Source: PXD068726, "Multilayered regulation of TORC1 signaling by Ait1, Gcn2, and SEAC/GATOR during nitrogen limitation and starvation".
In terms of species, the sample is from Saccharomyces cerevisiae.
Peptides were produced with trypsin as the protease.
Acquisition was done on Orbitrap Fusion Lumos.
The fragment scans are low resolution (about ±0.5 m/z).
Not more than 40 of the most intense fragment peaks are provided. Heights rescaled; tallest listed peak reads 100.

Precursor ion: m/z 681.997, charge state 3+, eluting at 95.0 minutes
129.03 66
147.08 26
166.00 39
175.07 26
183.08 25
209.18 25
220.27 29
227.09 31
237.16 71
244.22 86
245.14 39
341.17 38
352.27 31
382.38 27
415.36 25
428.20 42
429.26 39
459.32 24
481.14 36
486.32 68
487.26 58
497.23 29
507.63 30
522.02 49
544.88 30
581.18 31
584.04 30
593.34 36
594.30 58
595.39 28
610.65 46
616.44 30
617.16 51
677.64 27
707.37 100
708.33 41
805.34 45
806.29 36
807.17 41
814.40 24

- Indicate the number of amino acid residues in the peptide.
  It contains 18 residues.

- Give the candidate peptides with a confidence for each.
  VHDELPS(+79.97)PGKVPLS(+79.97)PSPK [90%]; or VHDELPS(+79.97)PGKVPLSPS(+79.97)PK [10%]
Too few site-determining ions to place the modification firmly.

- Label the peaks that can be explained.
  m/z 147.08: y1
m/z 244.22: y2
m/z 428.20: y4
m/z 708.33: y6
m/z 805.34: y7
m/z 677.64: y12²⁺
m/z 237.16: b2
m/z 352.27: b3
m/z 481.14: b4
m/z 594.30: b5
m/z 497.23: y5-H3PO4
m/z 707.37: y7-H3PO4
m/z 209.18: a2
m/z 522.02: b10-H3PO4²⁺ or y14³⁺

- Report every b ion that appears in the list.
  b2, b3, b4 and b5.